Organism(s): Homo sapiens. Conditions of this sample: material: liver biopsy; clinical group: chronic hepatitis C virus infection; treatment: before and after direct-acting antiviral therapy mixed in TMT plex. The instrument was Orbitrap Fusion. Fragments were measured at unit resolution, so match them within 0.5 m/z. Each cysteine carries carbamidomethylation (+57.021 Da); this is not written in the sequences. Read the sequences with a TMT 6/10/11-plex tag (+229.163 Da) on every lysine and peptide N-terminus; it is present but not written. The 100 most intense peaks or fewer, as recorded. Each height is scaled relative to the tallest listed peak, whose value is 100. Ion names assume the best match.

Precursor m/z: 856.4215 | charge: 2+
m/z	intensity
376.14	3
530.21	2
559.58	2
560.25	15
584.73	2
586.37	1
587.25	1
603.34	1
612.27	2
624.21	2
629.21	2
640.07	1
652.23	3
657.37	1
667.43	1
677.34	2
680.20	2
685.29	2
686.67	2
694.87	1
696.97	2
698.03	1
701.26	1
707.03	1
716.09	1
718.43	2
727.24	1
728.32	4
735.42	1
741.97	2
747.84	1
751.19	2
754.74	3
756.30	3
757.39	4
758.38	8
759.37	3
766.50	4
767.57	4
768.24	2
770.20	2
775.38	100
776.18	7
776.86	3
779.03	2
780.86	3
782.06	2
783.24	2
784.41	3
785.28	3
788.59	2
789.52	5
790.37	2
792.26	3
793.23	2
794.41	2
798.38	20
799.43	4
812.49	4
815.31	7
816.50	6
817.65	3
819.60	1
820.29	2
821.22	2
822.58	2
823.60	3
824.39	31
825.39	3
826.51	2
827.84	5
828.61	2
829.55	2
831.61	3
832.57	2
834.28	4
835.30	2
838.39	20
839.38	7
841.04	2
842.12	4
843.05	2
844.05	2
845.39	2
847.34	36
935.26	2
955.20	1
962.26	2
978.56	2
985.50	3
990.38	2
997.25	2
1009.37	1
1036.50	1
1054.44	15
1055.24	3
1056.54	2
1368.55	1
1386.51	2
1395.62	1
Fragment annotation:
| m/z | ion |
|---|---|
| 376.14 | y1 |
| 560.25 | y3 |
| 624.21 | a4 |
| 652.23 | b4 |
| 728.32 | y5-H3PO4 |
| 815.31 | y6-H3PO4 |
| 847.34 | precursor-H2O++ |
| 985.50 | b7 |
| 1054.44 | b8-H3PO4 |
| 1055.24 | b8-H3PO4 isotope |
Likeliest peptide: STSFM[Oxidation]SVS[Phospho]PSK
Assignment confidence: 98%
Also possible: none found
Mods: oxidation on M5 and phosphorylation on S8; Error: -1.2 ppm; Protein match: DEP domain-containing mTOR-interacting protein (DEPTOR, Q8TB45); Species: Homo sapiens; Order not shown by the fragments: S1-F4, M5-V7, P9-S10